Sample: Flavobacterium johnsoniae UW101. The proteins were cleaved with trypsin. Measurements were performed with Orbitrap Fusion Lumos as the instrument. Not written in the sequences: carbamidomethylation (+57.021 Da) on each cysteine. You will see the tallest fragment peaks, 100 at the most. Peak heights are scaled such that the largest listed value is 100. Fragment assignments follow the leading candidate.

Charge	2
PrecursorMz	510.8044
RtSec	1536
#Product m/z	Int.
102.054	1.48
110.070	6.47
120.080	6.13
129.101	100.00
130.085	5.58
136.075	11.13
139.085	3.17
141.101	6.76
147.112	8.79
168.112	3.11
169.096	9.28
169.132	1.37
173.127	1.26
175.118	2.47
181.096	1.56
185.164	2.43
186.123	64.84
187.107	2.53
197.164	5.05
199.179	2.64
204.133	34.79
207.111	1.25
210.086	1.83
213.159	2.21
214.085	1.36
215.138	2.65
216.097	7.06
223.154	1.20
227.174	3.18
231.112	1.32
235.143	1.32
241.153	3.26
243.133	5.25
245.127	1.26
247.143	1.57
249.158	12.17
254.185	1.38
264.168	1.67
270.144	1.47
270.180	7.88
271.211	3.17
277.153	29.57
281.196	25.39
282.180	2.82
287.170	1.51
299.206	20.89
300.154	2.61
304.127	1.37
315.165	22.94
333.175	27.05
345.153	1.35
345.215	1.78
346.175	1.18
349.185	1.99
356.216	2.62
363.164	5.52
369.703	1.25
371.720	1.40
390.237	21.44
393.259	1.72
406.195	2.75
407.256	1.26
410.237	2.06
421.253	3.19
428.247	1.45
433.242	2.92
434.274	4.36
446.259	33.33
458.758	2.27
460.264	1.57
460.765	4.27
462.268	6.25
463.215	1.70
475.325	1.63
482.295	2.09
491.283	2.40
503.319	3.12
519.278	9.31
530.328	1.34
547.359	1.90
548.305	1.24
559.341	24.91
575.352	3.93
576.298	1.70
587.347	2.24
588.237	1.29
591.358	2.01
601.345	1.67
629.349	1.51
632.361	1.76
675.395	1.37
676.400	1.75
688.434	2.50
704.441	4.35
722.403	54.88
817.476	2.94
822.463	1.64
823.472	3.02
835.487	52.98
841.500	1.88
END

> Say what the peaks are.
m/z 147.112: y1+
m/z 204.133: y2+
m/z 333.175: y3+
m/z 446.259: y4+
m/z 559.341: y5+
m/z 722.403: y6+
m/z 835.487: y7+
m/z 482.295: y8++
m/z 186.123: b2+
m/z 299.206: b3+
m/z 462.268: b4+
m/z 575.352: b5+
m/z 688.434: b6+
m/z 817.476: b7+
m/z 129.101: y1-H2O+
m/z 130.085: y1-NH3+
m/z 187.107: y2-NH3+
m/z 315.165: y3-H2O+
m/z 428.247: y4-H2O+
m/z 168.112: b2-H2O+
m/z 169.096: b2-NH3+
m/z 281.196: b3-H2O+
m/z 282.180: b3-NH3+
m/z 271.211: a3+
m/z 434.274: a4+
m/z 547.359: a5+
m/z 199.179: internal II-CO
m/z 215.138: internal IE-CO
m/z 227.174: internal II
m/z 243.133: internal IE
m/z 249.158: internal LY-CO
m/z 277.153: internal LY
m/z 300.154: internal IEG
m/z 356.216: internal IIE
m/z 390.237: internal LYI
m/z 503.319: internal LYII
m/z 519.278: internal YIIE
m/z 102.054: immonium E
m/z 136.075: immonium Y

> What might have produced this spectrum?
GKLYIIEGK, 0.99

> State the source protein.
DUF4258 domain-containing protein (Fjoh_2910, A5FFS9), residues 90 to 98.

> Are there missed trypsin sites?
Missed after K2; count 1.

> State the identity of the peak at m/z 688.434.
The ion b6+ accounts for m/z 688.434: the first 6 residues (GKLYII), charge 1+.

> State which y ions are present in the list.
y1, y2, y3, y4, y5, y6, y7 and y8.